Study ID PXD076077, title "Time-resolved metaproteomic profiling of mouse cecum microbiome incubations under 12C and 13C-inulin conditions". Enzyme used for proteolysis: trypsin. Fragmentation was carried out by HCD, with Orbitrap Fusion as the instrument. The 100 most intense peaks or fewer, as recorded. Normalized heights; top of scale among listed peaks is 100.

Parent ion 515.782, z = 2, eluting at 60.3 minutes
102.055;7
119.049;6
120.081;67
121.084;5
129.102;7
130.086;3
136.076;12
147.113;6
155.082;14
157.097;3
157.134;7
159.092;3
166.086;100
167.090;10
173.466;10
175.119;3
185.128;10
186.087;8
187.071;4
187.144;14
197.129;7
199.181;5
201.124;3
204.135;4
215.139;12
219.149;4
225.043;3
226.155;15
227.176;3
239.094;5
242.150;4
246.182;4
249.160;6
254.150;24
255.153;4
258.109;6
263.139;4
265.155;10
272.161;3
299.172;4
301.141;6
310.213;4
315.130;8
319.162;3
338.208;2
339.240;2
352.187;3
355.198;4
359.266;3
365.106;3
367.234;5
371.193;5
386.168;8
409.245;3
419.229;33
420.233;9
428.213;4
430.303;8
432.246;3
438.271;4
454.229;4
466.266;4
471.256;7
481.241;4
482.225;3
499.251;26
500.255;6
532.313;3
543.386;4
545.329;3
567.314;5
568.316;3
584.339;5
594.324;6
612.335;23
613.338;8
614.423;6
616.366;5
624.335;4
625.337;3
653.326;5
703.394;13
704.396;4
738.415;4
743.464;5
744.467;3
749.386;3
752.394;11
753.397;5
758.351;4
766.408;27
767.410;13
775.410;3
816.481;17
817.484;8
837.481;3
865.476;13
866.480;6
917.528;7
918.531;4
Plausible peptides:
1. IAGEQLPGVF	very high
Bonds covered: 7 of 9 | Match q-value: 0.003 | Order not fixed by the main ion series: I1-A2, P7-G8
Identified fragments: 102.055 is imm. E, 120.081 is imm. F, 121.084 is imm. F isotope, 129.102 is internal GV-CO, 155.082 is internal PG, 157.097 is internal GV, 157.134 is a2, 166.086 is y1, 167.090 is y1 isotope, 185.128 is b2, 187.071 is internal GE, 242.150 is b3, 254.150 is internal PGV, 255.153 is internal PGV isotope, 258.109 is internal EQ, 265.155 is y2, 315.130 is internal GEQ, 367.234 is internal LPGV, 371.193 is b4, 386.168 is internal AGEQ, 419.229 is y4, 420.233 is y4 isotope, 428.213 is internal GEQL, 471.256 is a5, 481.241 is b5-H2O, 482.225 is b5-NH3, 499.251 is b5, 500.255 is b5 isotope, 532.313 is y5, 584.339 is a6, 594.324 is b6-H2O, 612.335 is b6, 613.338 is b6 isotope, 738.415 is a8, 749.386 is b8-NH3, 766.408 is b8, 767.410 is b8 isotope, 837.481 is a9, 865.476 is b9, 866.480 is b9 isotope